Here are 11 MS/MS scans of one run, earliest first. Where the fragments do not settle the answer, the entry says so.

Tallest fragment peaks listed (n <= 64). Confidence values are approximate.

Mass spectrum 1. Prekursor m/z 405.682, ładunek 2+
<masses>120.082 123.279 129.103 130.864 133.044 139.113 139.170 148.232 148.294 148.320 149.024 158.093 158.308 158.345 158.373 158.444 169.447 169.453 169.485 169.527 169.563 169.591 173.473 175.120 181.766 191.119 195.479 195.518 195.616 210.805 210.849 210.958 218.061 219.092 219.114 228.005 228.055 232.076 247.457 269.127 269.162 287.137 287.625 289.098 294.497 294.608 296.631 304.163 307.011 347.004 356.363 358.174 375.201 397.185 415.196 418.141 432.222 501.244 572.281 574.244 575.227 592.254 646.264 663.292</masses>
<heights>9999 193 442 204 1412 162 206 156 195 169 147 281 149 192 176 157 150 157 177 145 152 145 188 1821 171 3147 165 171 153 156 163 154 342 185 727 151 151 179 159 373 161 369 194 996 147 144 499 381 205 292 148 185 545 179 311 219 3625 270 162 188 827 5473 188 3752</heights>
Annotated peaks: 120.082 [Imm-F], 133.044 [Imm-C(cam)], 158.093 [y1-NH3], 175.120 [y1], 191.119 [a2], 218.061 [int C(+57.02)G], 219.114 [b2], 232.076 [int AC(+57.02)], 287.137 [y2-NH3], 287.625 [y5-H2O++], 289.098 [int AC(+57.02)G], 296.631 [y5++], 304.163 [y2], 358.174 [y3-NH3], 375.201 [y3], 415.196 [y4-NH3], 418.141 [int C(+57.02)GAE], 432.222 [y4], 574.244 [y5-H2O], 575.227 [y5-NH3], 592.254 [y5], 646.264 [y6-NH3], 663.292 [y6]
Match: FAC(+57.02)GAER
Confidence: 0.99
Close rivals: none in contention
Intensity explained: 83% | Neutral mass: 809.349 Da | Order not fixed by the main ion series: none

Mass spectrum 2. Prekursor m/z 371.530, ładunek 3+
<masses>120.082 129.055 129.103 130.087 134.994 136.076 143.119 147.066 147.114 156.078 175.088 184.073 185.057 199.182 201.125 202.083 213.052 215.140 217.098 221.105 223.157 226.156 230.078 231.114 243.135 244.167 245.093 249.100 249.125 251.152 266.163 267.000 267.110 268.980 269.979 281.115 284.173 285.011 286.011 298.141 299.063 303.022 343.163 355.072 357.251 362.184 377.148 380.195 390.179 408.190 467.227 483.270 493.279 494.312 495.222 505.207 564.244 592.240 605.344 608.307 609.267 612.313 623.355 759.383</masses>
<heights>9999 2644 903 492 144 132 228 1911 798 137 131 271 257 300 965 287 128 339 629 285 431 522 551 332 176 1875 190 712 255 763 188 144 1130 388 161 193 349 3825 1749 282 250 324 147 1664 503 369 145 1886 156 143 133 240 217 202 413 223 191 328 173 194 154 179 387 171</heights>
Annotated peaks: 120.082 [Imm-F], 129.103 [y1-H2O], 130.087 [y1-NH3], 147.114 [y1], 226.156 [y2-H2O], 244.167 [y2], 245.093 [b2-NH3], 343.163 [int NDI], 357.251 [y3], 362.184 [int IEH-H2O], 377.148 [b3], 380.195 [int IEH], 493.279 [int IEHL], 494.312 [y4], 495.222 [int DIEH], 605.344 [y5-H2O], 623.355 [y5]
Match: FNDIEHLPK
Confidence: 0.95
Close rivals: none in contention
Intensity explained: 44% | Neutral mass: 1111.568 Da | Order not fixed by the main ion series: F1-D3

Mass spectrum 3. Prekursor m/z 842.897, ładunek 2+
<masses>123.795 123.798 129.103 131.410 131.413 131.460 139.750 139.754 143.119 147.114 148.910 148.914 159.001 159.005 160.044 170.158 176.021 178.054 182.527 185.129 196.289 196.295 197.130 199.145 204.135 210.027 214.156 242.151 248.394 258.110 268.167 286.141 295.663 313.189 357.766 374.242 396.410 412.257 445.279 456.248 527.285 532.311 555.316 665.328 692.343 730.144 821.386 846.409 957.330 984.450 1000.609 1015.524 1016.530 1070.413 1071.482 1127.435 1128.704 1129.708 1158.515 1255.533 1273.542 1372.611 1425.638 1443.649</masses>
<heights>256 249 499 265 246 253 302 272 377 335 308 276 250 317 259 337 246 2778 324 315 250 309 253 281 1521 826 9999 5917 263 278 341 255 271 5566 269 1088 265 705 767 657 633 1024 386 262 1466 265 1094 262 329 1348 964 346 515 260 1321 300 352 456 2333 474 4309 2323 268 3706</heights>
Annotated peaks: 129.103 [y1-H2O], 147.114 [y1], 185.129 [int LA], 204.135 [y2], 214.156 [a2], 242.151 [b2], 286.141 [int AVD], 313.189 [b3], 374.242 [y4], 412.257 [b4], 445.279 [y5], 527.285 [b5], 532.311 [y6], 692.343 [y7], 821.386 [y8], 846.409 [b8-H2O], 984.450 [y9], 1071.482 [y10], 1158.515 [y11], 1255.533 [y12-H2O], 1273.542 [y12], 1372.611 [y13], 1425.638 [y14-H2O], 1443.649 [y14]
Match: (+57.02)-ALAVDSSYEC(+57.02)SAGIGK
Confidence: 0.60
Close rivals: something else, 0.40
Neutral mass: 1683.779 Da

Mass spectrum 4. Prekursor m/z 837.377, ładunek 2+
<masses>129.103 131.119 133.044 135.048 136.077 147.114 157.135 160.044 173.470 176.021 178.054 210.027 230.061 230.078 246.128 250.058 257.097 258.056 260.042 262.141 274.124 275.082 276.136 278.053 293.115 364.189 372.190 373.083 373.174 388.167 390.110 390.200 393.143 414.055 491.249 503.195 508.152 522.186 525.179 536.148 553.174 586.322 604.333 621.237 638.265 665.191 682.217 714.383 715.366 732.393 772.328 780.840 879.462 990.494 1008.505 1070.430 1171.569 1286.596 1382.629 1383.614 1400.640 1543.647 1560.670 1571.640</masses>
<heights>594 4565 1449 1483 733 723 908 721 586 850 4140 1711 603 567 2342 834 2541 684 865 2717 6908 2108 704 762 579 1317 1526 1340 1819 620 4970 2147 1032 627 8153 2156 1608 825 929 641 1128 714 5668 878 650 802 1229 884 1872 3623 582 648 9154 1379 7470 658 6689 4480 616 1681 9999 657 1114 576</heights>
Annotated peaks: 129.103 [y1-H2O], 133.044 [Imm-C(cam)], 136.077 [Imm-Y], 147.114 [y1], 230.078 [int ND], 246.128 [a2], 262.141 [y2], 274.124 [b2], 275.082 [int C(+57.02)N], 276.136 [int FQ], 293.115 [int YE], 372.190 [y3-H2O], 373.174 [y3-NH3], 388.167 [b3], 390.110 [int C(+57.02)ND], 390.200 [y3], 393.143 [int NDY], 491.249 [y4], 503.195 [b4], 522.186 [int NDYE], 553.174 [int C(+57.02)NDY], 586.322 [y5-H2O], 604.333 [y5], 714.383 [y6-H2O], 715.366 [y6-NH3], 732.393 [y6], 772.328 [y12-NH3++], 780.840 [y12++], 879.462 [y7], 990.494 [y8-H2O], 1008.505 [y8], 1070.430 [b8], 1171.569 [y9], 1286.596 [y10], 1382.629 [y11-H2O], 1383.614 [y11-NH3], 1400.640 [y11], 1543.647 [y12-NH3], 1560.670 [y12]
Match: IC(+57.02)NDYEFQLTQDK
Confidence: 0.99
Close rivals: none in contention
Intensity explained: 76% | Neutral mass: 1672.739 Da | Order not fixed by the main ion series: none

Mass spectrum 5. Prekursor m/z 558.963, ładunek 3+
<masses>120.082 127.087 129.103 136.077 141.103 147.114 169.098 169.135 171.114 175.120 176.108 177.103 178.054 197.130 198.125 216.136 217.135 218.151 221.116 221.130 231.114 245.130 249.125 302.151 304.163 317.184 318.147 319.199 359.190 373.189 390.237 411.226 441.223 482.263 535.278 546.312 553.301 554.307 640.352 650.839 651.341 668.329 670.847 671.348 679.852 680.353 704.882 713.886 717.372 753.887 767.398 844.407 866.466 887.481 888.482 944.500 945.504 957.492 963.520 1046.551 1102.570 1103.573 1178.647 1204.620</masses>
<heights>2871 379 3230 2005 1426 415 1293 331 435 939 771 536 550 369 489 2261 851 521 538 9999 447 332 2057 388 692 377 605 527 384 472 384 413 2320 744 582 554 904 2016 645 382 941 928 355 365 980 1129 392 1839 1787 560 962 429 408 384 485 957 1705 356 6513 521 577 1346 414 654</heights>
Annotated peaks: 120.082 [Imm-F], 129.103 [y1-H2O], 136.077 [Imm-Y], 147.114 [y1], 169.135 [int PV-CO], 197.130 [int PV], 198.125 [int SK-H2O], 216.136 [int SK], 218.151 [y2], 221.130 [a2], 231.114 [b2-H2O], 249.125 [b2], 317.184 [int TSK], 319.199 [y3], 390.237 [y4], 411.226 [int PVVD], 482.263 [y9++], 546.312 [y10++], 553.301 [y5], 640.352 [y12++], 668.329 [y6], 704.882 [y13-H2O++], 713.886 [y13++], 767.398 [y7], 866.466 [y8], 945.504 [y9-H2O], 963.520 [y9], 1178.647 [y11]
Match: TFFTSKPVVDYATAK
Confidence: 0.99
Close rivals: none in contention
Intensity explained: 61% | Neutral mass: 1673.867 Da | Order not fixed by the main ion series: T1-F2

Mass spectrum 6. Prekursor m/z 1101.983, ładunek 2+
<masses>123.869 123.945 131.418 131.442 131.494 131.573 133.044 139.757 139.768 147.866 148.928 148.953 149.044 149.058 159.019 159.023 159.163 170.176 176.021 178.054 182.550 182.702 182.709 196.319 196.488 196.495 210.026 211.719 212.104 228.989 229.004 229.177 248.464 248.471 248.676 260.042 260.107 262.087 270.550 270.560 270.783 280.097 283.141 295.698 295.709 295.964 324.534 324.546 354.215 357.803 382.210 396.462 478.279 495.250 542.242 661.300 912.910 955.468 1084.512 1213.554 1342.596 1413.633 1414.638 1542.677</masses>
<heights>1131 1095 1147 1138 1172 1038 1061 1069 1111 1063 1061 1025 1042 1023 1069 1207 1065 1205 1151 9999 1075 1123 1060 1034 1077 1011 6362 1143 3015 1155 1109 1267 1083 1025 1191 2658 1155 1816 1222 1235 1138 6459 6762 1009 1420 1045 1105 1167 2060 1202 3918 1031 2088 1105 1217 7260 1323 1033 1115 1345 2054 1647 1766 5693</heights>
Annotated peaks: 133.044 [Imm-C(cam)], 262.087 [y2-H2O], 280.097 [y2], 283.141 [int PNA], 382.210 [int PNAV], 478.279 [b4], 542.242 [int PNAVC(+57.02)], 661.300 [y6], 912.910 [b16++], 955.468 [b8], 1084.512 [b9], 1213.554 [b10], 1342.596 [b11], 1413.633 [b12], 1414.638 [b12 isotope], 1542.677 [b13]
Match: HNLLSFNEEEEAEPNAVC(+57.02)T
Confidence: 0.99
Close rivals: none in contention
Intensity explained: 39% | Neutral mass: 2201.951 Da | Order not fixed by the main ion series: H1-L4, S5-E8, P14-A16, C18-T19

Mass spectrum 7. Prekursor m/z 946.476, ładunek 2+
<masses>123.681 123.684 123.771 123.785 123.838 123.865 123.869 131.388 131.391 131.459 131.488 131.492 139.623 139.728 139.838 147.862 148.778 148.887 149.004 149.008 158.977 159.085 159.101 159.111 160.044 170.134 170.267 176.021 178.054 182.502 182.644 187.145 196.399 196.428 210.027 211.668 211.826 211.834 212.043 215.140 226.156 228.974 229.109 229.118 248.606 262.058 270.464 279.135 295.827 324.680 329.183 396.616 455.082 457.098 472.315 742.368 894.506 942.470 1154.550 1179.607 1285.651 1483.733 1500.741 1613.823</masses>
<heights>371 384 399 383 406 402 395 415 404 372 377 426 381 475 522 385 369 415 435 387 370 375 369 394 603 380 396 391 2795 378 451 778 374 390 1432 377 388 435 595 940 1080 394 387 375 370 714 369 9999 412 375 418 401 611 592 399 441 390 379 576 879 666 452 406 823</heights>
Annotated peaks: 187.145 [a2], 215.140 [b2], 279.135 [y2], 329.183 [b3], 742.368 [b14-NH3++], 894.506 [b9], 1500.741 [b14], 1613.823 [b15]
Match: TLNPKPGSVFNDETIPY
Confidence: 0.60
Close rivals: something else, 0.40
Neutral mass: 1890.937 Da

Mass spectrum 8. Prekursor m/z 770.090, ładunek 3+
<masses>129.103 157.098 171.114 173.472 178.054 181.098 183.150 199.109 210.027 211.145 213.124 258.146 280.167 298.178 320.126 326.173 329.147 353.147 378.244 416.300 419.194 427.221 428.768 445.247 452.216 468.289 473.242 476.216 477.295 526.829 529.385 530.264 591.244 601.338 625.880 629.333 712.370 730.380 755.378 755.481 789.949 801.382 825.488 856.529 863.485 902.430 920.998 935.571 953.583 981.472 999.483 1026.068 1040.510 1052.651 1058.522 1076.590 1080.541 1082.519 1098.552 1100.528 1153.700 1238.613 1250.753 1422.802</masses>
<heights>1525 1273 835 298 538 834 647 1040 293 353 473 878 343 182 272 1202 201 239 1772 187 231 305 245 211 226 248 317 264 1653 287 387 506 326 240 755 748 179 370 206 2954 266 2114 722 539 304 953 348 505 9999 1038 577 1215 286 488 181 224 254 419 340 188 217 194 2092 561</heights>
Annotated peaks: 129.103 [a2], 157.098 [b2], 171.114 [int TP-CO], 181.098 [int TP-H2O], 183.150 [int PI-CO], 199.109 [int TP], 211.145 [int PI], 258.146 [b3], 280.167 [int VTP-H2O], 298.178 [int VTP], 320.126 [int DFG], 326.173 [int PID], 329.147 [int GVGD], 378.244 [y6++], 416.300 [y3], 419.194 [int DFGV], 427.221 [int TPID], 428.768 [y7++], 473.242 [int PIDF], 477.295 [y8++], 526.829 [y9++], 529.385 [y4], 530.264 [int PIDFG], 625.880 [y11++], 629.333 [int PIDFGV], 712.370 [b7-H2O], 730.380 [b7], 755.481 [y6], 789.949 [y15++], 856.529 [y7], 863.485 [y16++], 920.998 [y17++], 935.571 [y8-H2O], 953.583 [y8], 1026.068 [y19++], 1040.510 [b11-H2O], 1052.651 [y9], 1058.522 [b11], 1076.590 [y20++], 1153.700 [y10], 1238.613 [b13-H2O], 1250.753 [y11], 1422.802 [y13]
Match: GVTPIDFGVGDPTVPTPEIIRK
Confidence: 0.99
Close rivals: none in contention
Intensity explained: 79% | Neutral mass: 2307.248 Da | Order not fixed by the main ion series: G1-V2, P4-I5, G8-V9, G10-D11, P17-E18, I20-K22

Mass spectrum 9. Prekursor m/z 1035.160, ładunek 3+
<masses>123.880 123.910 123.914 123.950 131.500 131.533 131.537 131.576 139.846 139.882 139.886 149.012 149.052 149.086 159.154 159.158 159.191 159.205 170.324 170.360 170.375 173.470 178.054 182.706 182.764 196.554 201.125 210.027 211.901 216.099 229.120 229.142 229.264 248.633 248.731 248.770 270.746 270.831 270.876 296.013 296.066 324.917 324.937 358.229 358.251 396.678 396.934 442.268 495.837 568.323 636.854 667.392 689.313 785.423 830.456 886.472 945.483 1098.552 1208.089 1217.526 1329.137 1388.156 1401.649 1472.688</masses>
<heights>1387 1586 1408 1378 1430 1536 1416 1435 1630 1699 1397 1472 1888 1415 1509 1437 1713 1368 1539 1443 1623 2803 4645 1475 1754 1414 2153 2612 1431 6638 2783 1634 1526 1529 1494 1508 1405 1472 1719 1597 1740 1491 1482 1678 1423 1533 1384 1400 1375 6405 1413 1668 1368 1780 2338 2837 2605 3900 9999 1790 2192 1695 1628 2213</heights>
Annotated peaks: 216.099 [b2], 689.313 [b7], 1208.089 [y22++], 1217.526 [y10], 1388.156 [y26++], 1401.649 [y12], 1472.688 [y13]
Match: TNIDSGTPTFIQDGAIAALSDETH(+57.02)VGEMR
Confidence: 0.30
Close rivals: something else, 0.70
Neutral mass: 3102.458 Da

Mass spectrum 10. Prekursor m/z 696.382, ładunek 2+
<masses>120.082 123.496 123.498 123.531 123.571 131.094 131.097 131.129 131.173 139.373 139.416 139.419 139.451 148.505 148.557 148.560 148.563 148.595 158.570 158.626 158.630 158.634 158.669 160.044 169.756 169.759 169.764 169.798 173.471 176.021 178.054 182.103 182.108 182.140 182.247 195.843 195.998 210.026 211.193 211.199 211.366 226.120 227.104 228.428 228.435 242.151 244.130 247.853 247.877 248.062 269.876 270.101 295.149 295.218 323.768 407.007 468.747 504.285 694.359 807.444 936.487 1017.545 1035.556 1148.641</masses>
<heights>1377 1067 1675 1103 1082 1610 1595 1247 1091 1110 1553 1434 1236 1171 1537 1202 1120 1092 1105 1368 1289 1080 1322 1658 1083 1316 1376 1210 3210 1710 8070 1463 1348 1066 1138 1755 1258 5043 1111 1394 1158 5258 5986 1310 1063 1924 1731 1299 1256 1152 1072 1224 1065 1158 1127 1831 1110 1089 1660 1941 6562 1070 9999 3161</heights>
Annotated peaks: 120.082 [Imm-F], 226.120 [y2-H2O], 227.104 [y2-NH3], 244.130 [y2], 468.747 [b8++], 504.285 [int DKFL], 694.359 [b6], 807.444 [b7], 936.487 [b8], 1017.545 [b9-H2O], 1035.556 [b9], 1148.641 [b10]
Match: FGVDKFLEVIQP
Confidence: 0.85
Close rivals: something else, 0.15
Intensity explained: 34% | Neutral mass: 1390.749 Da | Order not fixed by the main ion series: F1-F6, Q11-P12

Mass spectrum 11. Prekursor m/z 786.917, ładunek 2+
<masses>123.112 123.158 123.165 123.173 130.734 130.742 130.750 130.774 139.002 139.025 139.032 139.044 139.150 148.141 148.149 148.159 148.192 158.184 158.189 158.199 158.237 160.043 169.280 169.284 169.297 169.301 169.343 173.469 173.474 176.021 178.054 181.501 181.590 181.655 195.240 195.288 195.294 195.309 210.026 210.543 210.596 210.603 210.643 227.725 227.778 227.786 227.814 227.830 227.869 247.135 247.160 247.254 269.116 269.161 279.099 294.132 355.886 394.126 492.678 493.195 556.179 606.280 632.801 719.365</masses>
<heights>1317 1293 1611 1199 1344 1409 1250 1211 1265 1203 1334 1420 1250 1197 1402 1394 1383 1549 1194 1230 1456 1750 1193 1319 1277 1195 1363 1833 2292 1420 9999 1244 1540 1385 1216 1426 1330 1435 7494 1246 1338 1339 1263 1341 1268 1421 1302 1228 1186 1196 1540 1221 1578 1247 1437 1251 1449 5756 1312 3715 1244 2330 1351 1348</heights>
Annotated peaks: 279.099 [b2], 394.126 [b3], 493.195 [b4], 606.280 [b5], 719.365 [b6]
Match: DYDVIIVGGGPAALAAA
Confidence: 0.50
Close rivals: something else, 0.50
Neutral mass: 1571.819 Da

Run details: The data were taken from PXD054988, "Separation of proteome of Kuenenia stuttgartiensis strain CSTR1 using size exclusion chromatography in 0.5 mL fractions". The origin of the sample is Candidatus Kuenenia stuttgartensis. Experimental condition: run type: fraction series; strain: CSTR1; material: cell extract; extract: size exclusion fraction F17 (0.5 mL); fraction: F17. The protease used was trypsin. Fragmentation: HCD; instrument: Orbitrap Fusion.